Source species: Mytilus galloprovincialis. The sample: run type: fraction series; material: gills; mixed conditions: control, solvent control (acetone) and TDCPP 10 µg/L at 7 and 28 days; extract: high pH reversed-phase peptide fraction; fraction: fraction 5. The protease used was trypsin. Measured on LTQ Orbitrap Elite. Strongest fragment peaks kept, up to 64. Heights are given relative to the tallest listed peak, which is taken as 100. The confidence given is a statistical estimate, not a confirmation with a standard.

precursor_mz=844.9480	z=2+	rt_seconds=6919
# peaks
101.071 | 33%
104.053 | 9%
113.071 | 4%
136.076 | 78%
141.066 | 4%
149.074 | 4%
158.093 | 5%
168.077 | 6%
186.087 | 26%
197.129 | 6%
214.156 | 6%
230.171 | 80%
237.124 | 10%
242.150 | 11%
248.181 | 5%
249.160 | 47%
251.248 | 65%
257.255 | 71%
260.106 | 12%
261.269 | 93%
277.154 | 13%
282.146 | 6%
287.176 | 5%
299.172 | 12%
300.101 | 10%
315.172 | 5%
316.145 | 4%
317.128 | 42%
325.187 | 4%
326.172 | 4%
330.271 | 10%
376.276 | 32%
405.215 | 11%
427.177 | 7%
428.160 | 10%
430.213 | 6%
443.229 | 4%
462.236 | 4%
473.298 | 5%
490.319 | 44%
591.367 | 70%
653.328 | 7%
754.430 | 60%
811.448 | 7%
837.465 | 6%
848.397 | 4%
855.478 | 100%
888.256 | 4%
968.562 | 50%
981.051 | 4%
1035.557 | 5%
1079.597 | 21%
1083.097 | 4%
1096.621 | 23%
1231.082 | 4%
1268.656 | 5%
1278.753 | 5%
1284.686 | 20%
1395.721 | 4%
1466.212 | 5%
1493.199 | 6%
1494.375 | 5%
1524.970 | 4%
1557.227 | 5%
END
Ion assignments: 376.276 (y1 +K[TMT6plex]) | 490.319 (y2 +N) | 591.367 (y3 +T) | 754.430 (y4 +Y) | 855.478 (y5 +T) | 968.562 (y6 +L) | 1096.621 (y7 +Q) | 1284.686 (y9 +GM) | 277.154 (b2 +YL) | 405.215 (b3 +Q) | 462.236 (b4 +G) | 837.465 (y5-H2O) | 1079.597 (y7-NH3) | 1395.721 (y10-NH3) | 249.160 (a2) | 158.093 (internal-QG-CO) | 186.087 (internal-QG) | 214.156 (internal-LQ-CO) | 242.150 (internal-LQ) | 260.106 (internal-MQ) | 299.172 (internal-LQG) | 317.128 (internal-QGM) | 430.213 (internal-LQGM) | 101.071 (Q immonium) | 104.053 (M immonium) | 136.076 (Y immonium) | 230.171 (tag ion)
Proposed sequence: YLQGMQLTYTNK[TMT6plex]
Posterior probability: 0.99
Elemental formula: C73[13C]4H122N17[15N]O22S; Calculated monoisotopic mass: 1687.8806 Da; Error: +0.5 ppm; Cleavages seen: 10 of 11; Source protein: VWFA domain-containing protein (MGAL_10B003084, A0A8B6ELM7); Organism: Mytilus galloprovincialis; Measured neutral mass: 1687.881 Da; Residues whose order the peaks leave open: Y1-L2